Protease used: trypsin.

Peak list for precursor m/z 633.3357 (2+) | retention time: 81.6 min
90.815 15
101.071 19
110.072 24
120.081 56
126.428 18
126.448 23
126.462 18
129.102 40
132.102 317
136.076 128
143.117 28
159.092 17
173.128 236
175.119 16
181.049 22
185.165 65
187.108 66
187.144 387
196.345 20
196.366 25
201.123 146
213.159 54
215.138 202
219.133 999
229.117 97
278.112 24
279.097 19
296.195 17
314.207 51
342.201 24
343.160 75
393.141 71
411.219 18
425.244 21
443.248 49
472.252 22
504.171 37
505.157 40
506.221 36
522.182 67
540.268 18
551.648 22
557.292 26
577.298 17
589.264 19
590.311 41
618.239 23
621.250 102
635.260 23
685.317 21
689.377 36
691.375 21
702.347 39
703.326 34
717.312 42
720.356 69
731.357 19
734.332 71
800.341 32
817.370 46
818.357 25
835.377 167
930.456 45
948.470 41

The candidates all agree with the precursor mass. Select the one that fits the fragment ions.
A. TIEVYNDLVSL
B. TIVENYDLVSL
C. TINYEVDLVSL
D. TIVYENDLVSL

B (TIVENYDLVSL). Matched b and y fragment ions: 7 for A, 9 for B, 6 for C and 7 for D.

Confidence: 99%
What each peak is: 132.102 -> y1, 136.076 -> Y immonium, 185.165 -> int(IV-CO), 187.108 -> int(VS), 187.144 -> a2, 201.123 -> y2-H2O, 213.159 -> int(IV), 215.138 -> b2, 219.133 -> y2, 229.117 -> int(VE), 278.112 -> int(NY), 279.097 -> int(YD), 296.195 -> b3-H2O, 314.207 -> b3, 342.201 -> int(IVE), 343.160 -> int(VEN), 393.141 -> int(NYD), 443.248 -> b4, 506.221 -> int(VENY), 522.182 -> int(ENYD), 540.268 -> b5-NH3, 557.292 -> b5, 702.347 -> b6-H2O, 703.326 -> b6-NH3, 720.356 -> b6, 817.370 -> b7-H2O, 818.357 -> b7-NH3, 835.377 -> b7, 930.456 -> b8-H2O, 948.470 -> b8